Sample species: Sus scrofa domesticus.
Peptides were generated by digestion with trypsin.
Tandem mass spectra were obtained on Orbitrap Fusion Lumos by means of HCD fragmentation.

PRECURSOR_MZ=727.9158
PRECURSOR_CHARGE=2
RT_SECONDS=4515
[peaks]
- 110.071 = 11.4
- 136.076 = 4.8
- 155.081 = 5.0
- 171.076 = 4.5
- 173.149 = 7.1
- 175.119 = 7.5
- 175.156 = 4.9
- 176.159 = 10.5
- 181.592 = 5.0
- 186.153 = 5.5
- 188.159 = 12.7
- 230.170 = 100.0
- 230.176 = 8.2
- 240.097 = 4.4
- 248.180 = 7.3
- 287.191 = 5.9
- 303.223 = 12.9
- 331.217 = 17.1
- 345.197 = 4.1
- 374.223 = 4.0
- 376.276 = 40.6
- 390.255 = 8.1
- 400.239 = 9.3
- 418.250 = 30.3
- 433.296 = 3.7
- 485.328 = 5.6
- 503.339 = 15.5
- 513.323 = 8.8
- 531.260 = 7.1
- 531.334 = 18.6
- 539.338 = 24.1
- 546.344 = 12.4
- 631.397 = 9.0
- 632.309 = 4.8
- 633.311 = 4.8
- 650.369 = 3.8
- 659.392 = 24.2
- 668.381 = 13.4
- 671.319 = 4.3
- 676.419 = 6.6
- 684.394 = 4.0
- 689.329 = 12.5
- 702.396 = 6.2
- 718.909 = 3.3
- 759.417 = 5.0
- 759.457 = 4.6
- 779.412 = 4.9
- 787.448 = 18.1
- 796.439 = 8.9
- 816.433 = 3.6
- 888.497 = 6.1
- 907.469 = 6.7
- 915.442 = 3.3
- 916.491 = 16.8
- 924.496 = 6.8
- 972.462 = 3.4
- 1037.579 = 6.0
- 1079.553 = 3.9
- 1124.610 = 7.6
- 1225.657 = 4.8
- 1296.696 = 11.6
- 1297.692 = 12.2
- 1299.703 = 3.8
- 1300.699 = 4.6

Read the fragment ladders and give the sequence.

The precursor ion at m/z 727.9158 carries charge 2+, so its neutral mass is 1453.817 Da.

y ladder, starting at 19.018 for water plus a proton, read from the C-terminus:
y1 376.276: +357.258 = K(+229.16)
y2 539.338: +163.062 = Y
y3 668.381: +129.043 = E
y4 796.439: +128.058 = Q
y5 924.496: +128.057 = Q
y6 1037.579: +113.083 = L/I
y7 1124.610: +87.031 = S
From the final y ion to the whole peptide (MH+): 330.21 = T with the terminal +229.16

b series, read from the N-terminus, starting from a proton (1.007):
b1 331.217: +330.210 = T with the terminal +229.16
b2 418.250: +87.033 = S
b3 531.334: +113.084 = L/I
b4 659.392: +128.058 = Q
b5 787.448: +128.056 = Q
b6 916.491: +129.043 = E
b7 1079.553: +163.062 = Y
Delta mass, final b ion to full peptide (MH+ minus water): 357.26 = K(+229.16)

The matching peptide is [TMT6plex]-TSLQQEYK[TMT6plex]; 1453.818 Da is its calculated mass. The ladders do not distinguish L from I.

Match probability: 99%
Identified fragments: 136.076 -> imm(Y), 230.170 -> intact tag, 303.223 -> a1+, 331.217 -> b1+, 376.276 -> y1+, 390.255 -> a2+, 400.239 -> b2-H2O+, 418.250 -> b2+, 503.339 -> a3+, 513.323 -> b3-H2O+, 531.334 -> b3+, 539.338 -> y2+, 631.397 -> a4+, 650.369 -> y3-H2O+, 659.392 -> b4+, 668.381 -> y3+, 718.909 -> prec-H2O++, 759.457 -> a5+, 779.412 -> y4-NH3+, 787.448 -> b5+, 796.439 -> y4+, 888.497 -> a6+, 907.469 -> y5-NH3+, 916.491 -> b6+, 924.496 -> y5+, 1037.579 -> y6+, 1079.553 -> b7+, 1124.610 -> y7+